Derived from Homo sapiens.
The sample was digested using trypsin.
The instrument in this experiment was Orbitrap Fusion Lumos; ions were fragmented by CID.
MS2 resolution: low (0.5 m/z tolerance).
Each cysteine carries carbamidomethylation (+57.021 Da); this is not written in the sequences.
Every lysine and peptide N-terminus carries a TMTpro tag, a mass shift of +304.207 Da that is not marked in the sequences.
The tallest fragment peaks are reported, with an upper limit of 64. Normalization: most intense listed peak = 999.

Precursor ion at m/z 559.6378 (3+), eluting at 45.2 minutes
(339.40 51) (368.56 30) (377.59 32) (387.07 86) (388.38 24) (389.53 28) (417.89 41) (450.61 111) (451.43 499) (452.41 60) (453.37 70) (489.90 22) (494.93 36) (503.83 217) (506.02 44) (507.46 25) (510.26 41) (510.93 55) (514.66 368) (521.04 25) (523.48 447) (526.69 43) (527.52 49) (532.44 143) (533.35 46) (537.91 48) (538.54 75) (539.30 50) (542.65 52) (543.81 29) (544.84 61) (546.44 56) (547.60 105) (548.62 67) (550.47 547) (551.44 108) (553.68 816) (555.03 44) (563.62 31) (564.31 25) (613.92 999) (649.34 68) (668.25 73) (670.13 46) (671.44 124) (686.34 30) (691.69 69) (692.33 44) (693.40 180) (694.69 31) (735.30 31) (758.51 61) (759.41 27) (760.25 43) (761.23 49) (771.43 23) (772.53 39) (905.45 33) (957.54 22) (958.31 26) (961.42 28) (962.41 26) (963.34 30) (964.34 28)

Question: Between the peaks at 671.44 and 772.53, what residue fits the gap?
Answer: A gap of 101.09 fits threonine (T), residue mass 101.05.

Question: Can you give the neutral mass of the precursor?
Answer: Taking the proton mass 1.00728 off the m/z and then multiplying by 3 gives 1675.892 Da.

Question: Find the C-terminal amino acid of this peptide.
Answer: K (lysine).

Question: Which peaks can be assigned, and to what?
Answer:
- 451.43: y1
- 671.44: y3
- 772.53: y4
- 387.07: y4++
- 735.30: b4
- 905.45: b6
- 503.83: b7++
- 532.44: b8++
- 613.92: b9++
- 523.48: b8-H2O++
- 553.68: prec-H2O+++
- 452.41: y1 M+1

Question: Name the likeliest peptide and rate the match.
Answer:
1. DGEEVATGYK: very high